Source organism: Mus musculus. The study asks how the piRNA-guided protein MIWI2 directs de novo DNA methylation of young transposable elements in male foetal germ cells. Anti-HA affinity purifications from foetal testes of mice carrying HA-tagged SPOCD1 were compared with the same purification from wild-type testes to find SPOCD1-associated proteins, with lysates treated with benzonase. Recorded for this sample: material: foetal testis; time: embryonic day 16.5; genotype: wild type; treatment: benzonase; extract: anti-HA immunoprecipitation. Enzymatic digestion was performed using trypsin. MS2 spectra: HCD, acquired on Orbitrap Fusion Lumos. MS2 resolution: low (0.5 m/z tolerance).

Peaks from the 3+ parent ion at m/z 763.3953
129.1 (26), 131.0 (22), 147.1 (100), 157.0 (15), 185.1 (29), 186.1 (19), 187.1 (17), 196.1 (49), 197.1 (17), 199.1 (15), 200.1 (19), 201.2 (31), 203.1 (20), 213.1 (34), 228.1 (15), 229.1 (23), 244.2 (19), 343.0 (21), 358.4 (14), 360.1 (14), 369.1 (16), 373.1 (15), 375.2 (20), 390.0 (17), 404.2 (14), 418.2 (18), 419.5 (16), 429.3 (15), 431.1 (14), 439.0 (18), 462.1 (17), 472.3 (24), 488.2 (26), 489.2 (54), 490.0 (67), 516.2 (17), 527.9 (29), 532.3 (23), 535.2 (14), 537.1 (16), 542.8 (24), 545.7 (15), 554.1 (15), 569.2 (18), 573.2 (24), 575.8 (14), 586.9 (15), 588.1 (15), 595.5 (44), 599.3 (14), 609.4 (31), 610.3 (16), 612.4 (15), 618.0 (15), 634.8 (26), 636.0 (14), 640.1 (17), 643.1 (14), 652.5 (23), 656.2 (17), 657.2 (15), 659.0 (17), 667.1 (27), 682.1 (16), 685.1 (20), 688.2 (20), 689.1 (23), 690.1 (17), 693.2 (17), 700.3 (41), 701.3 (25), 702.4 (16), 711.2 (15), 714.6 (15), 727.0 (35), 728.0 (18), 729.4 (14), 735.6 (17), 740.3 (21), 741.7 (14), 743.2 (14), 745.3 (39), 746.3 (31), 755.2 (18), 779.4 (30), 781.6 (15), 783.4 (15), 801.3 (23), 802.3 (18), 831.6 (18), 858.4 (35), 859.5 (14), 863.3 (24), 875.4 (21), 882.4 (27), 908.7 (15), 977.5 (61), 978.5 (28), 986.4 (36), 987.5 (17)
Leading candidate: DKEVTDLGQLPDPTGIFSLDK, high, 99%
Mods: none; Molecular formula: C101H162N24O36; Calculated mass: 2287.1584 Da; Precursor error: +2.5 ppm; Source protein: Nik-related protein kinase (Nrk, Q9R0G8)
Fragment annotation:
m/z 147.1: y1
m/z 373.1: b3
m/z 375.2: y3
m/z 472.3: b4
m/z 489.2: y9++
m/z 573.2: b5
m/z 595.5: y11++
m/z 609.4: y5
m/z 610.3: y5 isotope
m/z 779.4: y7
m/z 783.4: b7-H2O
m/z 801.3: b7
m/z 858.4: b8
m/z 859.5: b8 isotope
m/z 977.5: y9
m/z 978.5: y9 isotope
m/z 986.4: b9
m/z 987.5: b9 isotope